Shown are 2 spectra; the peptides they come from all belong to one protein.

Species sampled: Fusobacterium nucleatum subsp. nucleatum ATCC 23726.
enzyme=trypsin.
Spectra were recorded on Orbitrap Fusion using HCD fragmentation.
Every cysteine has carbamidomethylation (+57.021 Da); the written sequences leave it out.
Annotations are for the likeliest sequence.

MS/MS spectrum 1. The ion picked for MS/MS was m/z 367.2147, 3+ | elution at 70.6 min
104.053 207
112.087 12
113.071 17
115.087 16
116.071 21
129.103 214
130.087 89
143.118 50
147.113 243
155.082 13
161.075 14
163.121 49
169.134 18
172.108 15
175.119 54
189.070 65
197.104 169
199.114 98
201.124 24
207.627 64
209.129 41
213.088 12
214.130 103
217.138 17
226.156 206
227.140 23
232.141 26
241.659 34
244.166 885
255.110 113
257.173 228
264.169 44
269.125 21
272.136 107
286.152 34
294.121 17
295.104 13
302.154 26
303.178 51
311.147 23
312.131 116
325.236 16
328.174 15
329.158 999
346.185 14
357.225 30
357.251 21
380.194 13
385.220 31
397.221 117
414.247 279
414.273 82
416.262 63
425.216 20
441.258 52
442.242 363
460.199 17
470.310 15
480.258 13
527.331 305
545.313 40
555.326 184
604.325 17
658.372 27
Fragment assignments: 147.113: y1 | 244.166: y2 | 357.251: y3 | 414.273: y4 | 545.313: y5 | 214.130: b2 | 329.158: b3 | 442.242: b4 | 555.326: b5 | 129.103: y1-H2O | 130.087: y1-NH3 | 226.156: y2-H2O | 227.140: y2-NH3 | 197.104: b2-NH3 | 311.147: b3-H2O | 312.131: b3-NH3 | 425.216: b4-NH3 | 414.247: a4 | 527.331: a5 | 161.075: internal MG-CO | 189.070: internal MG | 272.136: internal RD | 302.154: internal LMG | 385.220: internal RDL | 104.053: imm M | 112.087: imm R-NH3
Likeliest peptide: GRDLLMGLPK
Reliability: almost certain

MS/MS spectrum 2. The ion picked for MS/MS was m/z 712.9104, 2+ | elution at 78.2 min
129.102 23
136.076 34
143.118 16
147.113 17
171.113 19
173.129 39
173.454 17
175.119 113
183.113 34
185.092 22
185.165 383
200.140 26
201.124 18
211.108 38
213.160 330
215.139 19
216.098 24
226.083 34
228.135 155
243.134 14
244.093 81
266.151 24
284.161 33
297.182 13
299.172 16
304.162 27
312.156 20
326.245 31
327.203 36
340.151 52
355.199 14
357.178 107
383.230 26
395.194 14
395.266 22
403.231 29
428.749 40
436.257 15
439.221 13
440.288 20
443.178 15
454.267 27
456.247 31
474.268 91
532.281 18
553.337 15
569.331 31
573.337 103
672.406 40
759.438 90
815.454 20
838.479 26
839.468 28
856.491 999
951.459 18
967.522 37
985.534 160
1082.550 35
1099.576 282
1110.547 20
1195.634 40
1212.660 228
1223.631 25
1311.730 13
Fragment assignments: 175.119: y1 | 304.162: y2 | 403.231: y3 | 474.268: y4 | 573.337: y5 | 672.406: y6 | 759.438: y7 | 856.491: y8 | 428.749: y8^2 | 985.534: y9 | 1099.576: y10 | 1212.660: y11 | 1311.730: y12 | 213.160: b2 | 326.245: b3 | 440.288: b4 | 569.331: b5 | 838.479: y8-H2O | 839.468: y8-NH3 | 967.522: y9-H2O | 1082.550: y10-NH3 | 1195.634: y11-NH3 | 185.165: a2 | 143.118: internal VA-CO | 171.113: internal VA | 185.092: internal PS | 200.140: internal LN-CO | 216.098: internal NE-CO | 226.083: internal NE-H2O | 228.135: internal LN | 244.093: internal NE | 266.151: internal PSV-H2O | 284.161: internal PSV | 327.203: internal VLN | 357.178: internal LNE | 383.230: internal PSVV | 454.267: internal PSVVA | 456.247: internal VLNE | 553.337: internal PSVVAV
Likeliest peptide: IVLNEPSVVAVER
Reliability: almost certain

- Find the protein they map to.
  Cell shape-determining protein MreB (ppx2, D5RB70).

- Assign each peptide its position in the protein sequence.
  IVLNEPSVVAVER (31-43), GRDLLMGLPK (233-242).

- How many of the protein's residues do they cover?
  The sequence coverage is 23 of 342 residues, equal to 7%.